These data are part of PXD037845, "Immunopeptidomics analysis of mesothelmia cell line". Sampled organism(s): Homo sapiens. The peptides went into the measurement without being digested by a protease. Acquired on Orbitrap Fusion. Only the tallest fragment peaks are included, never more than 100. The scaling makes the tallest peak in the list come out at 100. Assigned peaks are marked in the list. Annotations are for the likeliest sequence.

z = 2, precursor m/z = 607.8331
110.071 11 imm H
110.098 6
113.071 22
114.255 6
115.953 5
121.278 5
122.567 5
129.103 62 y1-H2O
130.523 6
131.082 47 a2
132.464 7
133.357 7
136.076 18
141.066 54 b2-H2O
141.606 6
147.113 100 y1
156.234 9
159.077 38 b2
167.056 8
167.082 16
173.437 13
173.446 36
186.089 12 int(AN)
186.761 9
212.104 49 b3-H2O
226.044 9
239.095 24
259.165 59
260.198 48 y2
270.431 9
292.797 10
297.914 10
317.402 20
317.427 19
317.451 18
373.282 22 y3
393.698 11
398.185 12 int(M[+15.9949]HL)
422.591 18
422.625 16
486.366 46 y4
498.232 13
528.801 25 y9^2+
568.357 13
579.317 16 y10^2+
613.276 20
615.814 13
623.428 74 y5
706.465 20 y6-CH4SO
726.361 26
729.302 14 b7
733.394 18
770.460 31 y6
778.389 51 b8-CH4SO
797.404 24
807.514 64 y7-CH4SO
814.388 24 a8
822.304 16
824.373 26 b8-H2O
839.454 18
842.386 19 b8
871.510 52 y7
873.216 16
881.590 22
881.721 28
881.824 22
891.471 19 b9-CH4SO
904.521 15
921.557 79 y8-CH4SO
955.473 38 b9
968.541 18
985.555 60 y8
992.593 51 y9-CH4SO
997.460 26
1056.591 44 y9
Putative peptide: GTANTM[+15.9949]HLLIK
ID confidence: secure, 99%
Alternatives: none close
PTMs: oxidation on M6
Theoretical neutral mass: 1213.6489 Da
Cleavages seen: 10 of 10
Species: Homo sapiens
Observed mass: 1213.652 Da
Residues the ladder does not order: none